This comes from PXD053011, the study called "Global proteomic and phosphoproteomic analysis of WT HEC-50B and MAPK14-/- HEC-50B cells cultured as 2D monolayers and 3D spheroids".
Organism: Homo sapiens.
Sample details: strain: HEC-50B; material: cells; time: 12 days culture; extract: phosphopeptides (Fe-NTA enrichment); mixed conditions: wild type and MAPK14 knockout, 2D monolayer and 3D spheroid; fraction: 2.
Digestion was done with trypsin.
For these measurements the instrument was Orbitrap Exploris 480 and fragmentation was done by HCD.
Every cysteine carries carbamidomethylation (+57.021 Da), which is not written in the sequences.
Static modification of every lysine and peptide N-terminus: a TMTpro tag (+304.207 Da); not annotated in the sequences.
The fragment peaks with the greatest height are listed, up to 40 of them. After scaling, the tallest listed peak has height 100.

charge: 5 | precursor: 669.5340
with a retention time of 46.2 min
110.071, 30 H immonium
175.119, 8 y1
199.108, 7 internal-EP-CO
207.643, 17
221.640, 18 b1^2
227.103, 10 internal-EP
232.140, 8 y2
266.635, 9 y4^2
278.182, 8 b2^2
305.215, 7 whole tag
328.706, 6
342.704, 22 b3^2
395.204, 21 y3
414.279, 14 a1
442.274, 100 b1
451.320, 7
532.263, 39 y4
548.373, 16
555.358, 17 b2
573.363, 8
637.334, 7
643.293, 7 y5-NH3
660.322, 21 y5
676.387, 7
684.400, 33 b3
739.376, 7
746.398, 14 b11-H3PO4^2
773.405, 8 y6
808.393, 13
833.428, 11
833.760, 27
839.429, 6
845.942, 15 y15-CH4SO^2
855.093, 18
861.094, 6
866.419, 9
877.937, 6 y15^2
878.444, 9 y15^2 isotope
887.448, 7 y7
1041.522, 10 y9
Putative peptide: HIEPELAGRDS(+79.97)PIRAEM(+15.99)PGNLQHYGR
Match confidence: probable
Alternatives: nothing close
Modifications: phosphorylation on S11 and oxidation on M17; Molecular formula: C134[13C]7H225N42[15N]2O46PS; Calculated mass: 3342.6253 Da; Error: +2.5 ppm; Intensity explained: 73%; Protein match: Vacuolar fusion protein CCZ1 homolog (CCZ1, P86791); Protein's organism: Homo sapiens; Residues the ladder does not order: P4-S11, P12-M17, P18-G19